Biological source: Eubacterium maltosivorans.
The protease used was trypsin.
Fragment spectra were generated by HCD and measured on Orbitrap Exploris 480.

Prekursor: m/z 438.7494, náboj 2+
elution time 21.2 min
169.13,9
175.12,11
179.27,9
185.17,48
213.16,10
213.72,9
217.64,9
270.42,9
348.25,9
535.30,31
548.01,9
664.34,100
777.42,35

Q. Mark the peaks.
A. {"175.12": "y1 +R", "535.30": "y4 +FNV", "664.34": "y5 +E", "777.42": "y6 +L", "213.16": "b2 +VL", "185.17": "a2"}

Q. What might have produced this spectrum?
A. VLEFNVR (firm, 99%)